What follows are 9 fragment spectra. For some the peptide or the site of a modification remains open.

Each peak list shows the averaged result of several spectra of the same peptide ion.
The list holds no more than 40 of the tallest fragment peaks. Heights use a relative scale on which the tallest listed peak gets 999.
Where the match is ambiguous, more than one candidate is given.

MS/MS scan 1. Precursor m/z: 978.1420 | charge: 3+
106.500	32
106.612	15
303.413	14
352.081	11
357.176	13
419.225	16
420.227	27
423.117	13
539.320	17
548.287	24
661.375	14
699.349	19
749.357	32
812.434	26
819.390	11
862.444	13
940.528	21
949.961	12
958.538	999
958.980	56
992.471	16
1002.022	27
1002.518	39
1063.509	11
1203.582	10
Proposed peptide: (+226.08)-VATVSLPRSC(+57.02)AAAGTEC(+57.02)LISGWGNTK 60%
Peak assignments: 419.225 (y4) | 749.357 (y7) | 862.444 (y8)

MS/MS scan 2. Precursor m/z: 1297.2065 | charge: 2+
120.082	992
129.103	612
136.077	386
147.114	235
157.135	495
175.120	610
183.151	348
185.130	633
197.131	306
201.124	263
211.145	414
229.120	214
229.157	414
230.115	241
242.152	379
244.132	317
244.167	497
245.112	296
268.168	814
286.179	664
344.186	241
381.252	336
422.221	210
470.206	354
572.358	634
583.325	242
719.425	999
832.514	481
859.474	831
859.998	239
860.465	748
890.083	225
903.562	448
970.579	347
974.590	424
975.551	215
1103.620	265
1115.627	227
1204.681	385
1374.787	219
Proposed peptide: AITLPSAFSAM(+15.99)LGITEAAIFGINLR 98%
Intensity explained: 55% | Residues the ladder does not order: A1-I2, L4-L12, G13-I14, G21-L24
Peak assignments: 120.082 (Imm-F) | 157.135 (a2) | 175.120 (y1) | 183.151 (internal-LP-CO) | 185.130 (b2) | 211.145 (internal-LP) | 268.168 (b3-H2O) | 286.179 (b3) | 344.186 (internal-ITE) | 381.252 (b4-H2O) | 572.358 (y5) | 719.425 (y6) | 832.514 (y7) | 903.562 (y8) | 974.590 (y9) | 1103.620 (y10) | 1204.681 (y11) | 1374.787 (y13)

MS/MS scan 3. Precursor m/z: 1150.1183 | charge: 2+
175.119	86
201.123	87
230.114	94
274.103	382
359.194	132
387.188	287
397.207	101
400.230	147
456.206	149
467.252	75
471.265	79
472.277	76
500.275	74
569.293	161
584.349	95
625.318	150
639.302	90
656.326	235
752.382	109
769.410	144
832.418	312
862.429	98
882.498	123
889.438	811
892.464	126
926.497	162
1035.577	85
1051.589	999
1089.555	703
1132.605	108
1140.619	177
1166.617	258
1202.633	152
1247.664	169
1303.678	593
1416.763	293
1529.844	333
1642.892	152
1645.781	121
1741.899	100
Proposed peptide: LDLEN(+0.98)AILIHDPQLELAPQR 99%
Intensity explained: 37% | Protein's organism: Escherichia coli | Residues the ladder does not order: L1-I7, P12-E15, P18-Q19
Peak assignments: 175.119 (y1) | 201.123 (a2) | 400.230 (y3) | 471.265 (y4) | 584.349 (y5) | 639.302 (b6-H2O) | 752.382 (b7-H2O) | 1051.589 (y9) | 1166.617 (y10) | 1303.678 (y11) | 1416.763 (y12) | 1529.844 (y13)

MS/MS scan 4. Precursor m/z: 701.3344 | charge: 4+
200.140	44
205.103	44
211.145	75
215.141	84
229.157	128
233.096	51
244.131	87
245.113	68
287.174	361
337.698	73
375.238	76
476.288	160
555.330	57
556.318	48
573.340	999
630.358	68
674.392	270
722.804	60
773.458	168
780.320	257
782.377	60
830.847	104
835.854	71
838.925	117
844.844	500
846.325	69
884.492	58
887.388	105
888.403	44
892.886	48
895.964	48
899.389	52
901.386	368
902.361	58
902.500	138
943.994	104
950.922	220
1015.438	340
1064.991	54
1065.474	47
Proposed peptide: MTLEQALEFIDDDELVEVTPTSIR, carrying a potassium ion in place of a proton (+37.956 Da) at an undetermined site 90%
Protein's organism: Escherichia coli
Peak assignments: 205.103 (a2) | 215.141 (internal-TL) | 233.096 (b2) | 287.174 (y5++) | 337.698 (y6++) | 375.238 (y3) | 476.288 (y4) | 555.330 (y5-H2O) | 556.318 (y5-NH3) | 573.340 (y5) | 674.392 (y6) | 773.458 (y7) | 884.492 (y8-H2O) | 902.500 (y8)

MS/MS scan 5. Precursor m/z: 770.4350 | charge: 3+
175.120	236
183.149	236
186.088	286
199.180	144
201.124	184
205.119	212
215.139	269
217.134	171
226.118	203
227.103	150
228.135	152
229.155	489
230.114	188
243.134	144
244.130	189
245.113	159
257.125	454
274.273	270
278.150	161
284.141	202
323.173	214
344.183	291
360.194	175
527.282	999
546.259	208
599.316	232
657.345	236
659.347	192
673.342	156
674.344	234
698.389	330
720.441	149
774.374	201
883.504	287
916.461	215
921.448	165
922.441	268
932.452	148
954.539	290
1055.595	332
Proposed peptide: IEQAAALPIAYLTAYYALVVR 90%
Intensity explained: 17% | Residues the ladder does not order: I1-E2, Q3-L12, Y16-V20
Peak assignments: 175.120 (y1) | 215.139 (a2) | 243.134 (b2) | 720.441 (y6) | 883.504 (y7) | 954.539 (y8) | 1055.595 (y9)

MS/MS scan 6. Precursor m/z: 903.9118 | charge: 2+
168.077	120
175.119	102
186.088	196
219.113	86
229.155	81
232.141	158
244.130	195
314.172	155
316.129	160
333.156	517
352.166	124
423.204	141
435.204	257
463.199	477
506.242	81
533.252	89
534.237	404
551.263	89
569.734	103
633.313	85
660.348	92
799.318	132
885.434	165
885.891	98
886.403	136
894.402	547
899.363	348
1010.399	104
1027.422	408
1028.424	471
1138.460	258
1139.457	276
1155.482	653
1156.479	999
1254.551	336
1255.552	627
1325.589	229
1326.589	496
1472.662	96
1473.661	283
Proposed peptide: QGFFAVQQTCPHCQGR 90%
Intensity explained: 20% | Protein's organism: Escherichia coli | Residues the ladder does not order: Q1-G2, F4-A5, V6-Q14
Peak assignments: 168.077 (b2-H2O) | 175.119 (y1) | 186.088 (b2) | 232.141 (y2) | 316.129 (b3-NH3) | 333.156 (b3) | 352.166 (internal-GFF) | 423.204 (internal-GFFA) | 533.252 (b5-H2O) | 534.237 (b5-NH3) | 551.263 (b5)

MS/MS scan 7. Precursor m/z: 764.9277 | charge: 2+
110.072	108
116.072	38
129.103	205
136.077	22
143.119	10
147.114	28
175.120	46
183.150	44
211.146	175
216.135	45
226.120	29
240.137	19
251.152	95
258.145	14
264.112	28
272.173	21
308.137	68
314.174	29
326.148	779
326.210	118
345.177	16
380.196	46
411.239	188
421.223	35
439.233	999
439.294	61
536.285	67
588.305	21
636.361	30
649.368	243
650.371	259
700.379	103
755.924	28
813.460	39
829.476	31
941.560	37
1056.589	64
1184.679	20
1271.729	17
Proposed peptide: GSISKDKLPELWR 90%
Intensity explained: 11% | Protein's organism: Escherichia coli | Residues the ladder does not order: G1-I3, P9-W12
Peak assignments: 175.120 (y1) | 240.137 (b3-H2O) | 258.145 (b3) | 345.177 (b4) | 588.305 (b6) | 636.361 (y10++) | 700.379 (y5) | 755.924 (prec-H2O++) | 813.460 (y6) | 829.476 (b8) | 941.560 (y7) | 1056.589 (y8) | 1184.679 (y9) | 1271.729 (y10)

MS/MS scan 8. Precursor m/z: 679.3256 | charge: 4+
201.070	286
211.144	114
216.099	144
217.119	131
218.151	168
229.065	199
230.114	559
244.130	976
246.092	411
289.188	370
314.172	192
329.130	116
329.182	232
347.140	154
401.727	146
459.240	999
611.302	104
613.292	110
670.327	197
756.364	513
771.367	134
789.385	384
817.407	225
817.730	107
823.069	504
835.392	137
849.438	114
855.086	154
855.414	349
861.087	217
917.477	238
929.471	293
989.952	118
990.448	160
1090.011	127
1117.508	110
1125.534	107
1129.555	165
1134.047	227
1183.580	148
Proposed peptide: MNTVCTHCQAINRIPDDRIEDAAK 90%
Intensity explained: 29% | Protein's organism: Escherichia coli | Residues the ladder does not order: M1-N2, V4-I14, P15-D16, R18-D21, A23-K24
Peak assignments: 218.151 (y2) | 229.065 (b2-NH3) | 246.092 (b2) | 289.188 (y3) | 329.130 (b3-H2O) | 347.140 (b3) | 401.727 (y7++) | 459.240 (y8++) | 917.477 (y8) | 1129.555 (y10)

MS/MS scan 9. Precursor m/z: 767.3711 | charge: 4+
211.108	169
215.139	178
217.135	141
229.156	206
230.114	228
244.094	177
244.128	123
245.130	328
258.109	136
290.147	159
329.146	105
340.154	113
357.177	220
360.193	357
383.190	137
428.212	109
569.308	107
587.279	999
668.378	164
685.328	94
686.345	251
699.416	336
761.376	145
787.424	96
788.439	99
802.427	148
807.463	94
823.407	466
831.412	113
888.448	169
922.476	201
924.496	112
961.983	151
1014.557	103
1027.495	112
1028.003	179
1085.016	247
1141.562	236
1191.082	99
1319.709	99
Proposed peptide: LNEAEQVLDMFGDHF(+0.98)GLNIVHVPAEDR 90%
Intensity explained: 47% | Protein's organism: Escherichia coli | Residues the ladder does not order: L1-E3, E5-D9, M10-F15, G16-I19, P23-E25, D26-R27
Peak assignments: 211.108 (b2-NH3) | 230.114 (internal-EQ-CO) | 244.094 (internal-NE) | 258.109 (internal-EQ) | 290.147 (y2) | 329.146 (internal-AEQ) | 340.154 (b3-NH3) | 357.177 (b3) | 428.212 (b4) | 587.279 (y5) | 686.345 (y6) | 823.407 (y7) | 922.476 (y8) | 1028.003 (y18++) | 1319.709 (y12)

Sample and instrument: Species of origin: Escherichia coli. For these spectra the fragmentation method was HCD.